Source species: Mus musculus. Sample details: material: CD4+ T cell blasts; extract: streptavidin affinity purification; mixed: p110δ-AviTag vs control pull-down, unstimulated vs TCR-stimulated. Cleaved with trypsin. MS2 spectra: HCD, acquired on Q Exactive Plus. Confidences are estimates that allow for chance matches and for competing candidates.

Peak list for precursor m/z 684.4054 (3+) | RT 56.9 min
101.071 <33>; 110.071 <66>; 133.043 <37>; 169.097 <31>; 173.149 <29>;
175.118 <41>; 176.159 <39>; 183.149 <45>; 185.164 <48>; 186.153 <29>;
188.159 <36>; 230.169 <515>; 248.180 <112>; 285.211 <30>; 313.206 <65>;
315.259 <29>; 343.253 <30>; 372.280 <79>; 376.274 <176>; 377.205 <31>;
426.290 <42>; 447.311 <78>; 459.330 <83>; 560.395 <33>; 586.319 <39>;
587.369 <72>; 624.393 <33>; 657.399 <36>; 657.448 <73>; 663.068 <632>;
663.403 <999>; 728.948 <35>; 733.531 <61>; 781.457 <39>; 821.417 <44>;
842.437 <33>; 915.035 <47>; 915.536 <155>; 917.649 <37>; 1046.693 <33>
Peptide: [TMT6plex]-M[Oxidation]IC[Carbamidomethyl]QQVEAIK[TMT6plex]K[TMT6plex]
Confidence: 0.90
PTMs: a TMT 6/10/11-plex tag on the N-terminus, oxidation on M1, carbamidomethylation on C3, a TMT 6/10/11-plex tag on K10 and a TMT 6/10/11-plex tag on K11
Formula: C81[13C]12H162N19[15N]3O24S2
Calculated monoisotopic mass: 2050.1887 Da
Error: +2.7 ppm
Explained intensity: 68%
Bonds covered: 6 of 10
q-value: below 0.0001
From protein: E3 SUMO-protein ligase RanBP2 (Ranbp2, Q9ERU9)
Protein's organism: Mus musculus
Identified fragments: 101.071 [immonium Q], 133.043 [immonium C(cam)], 230.169 [tag ion], 376.274 [y1], 377.205 [b1], 426.290 [b2-64], 459.330 [y4^2], 586.319 [b3-64], 663.068 [precursor-64^3], 663.403 [precursor-64^3 isotope], 733.531 [y2], 781.457 [y9^2], 842.437 [b5-64], 917.649 [y4], 1046.693 [y5]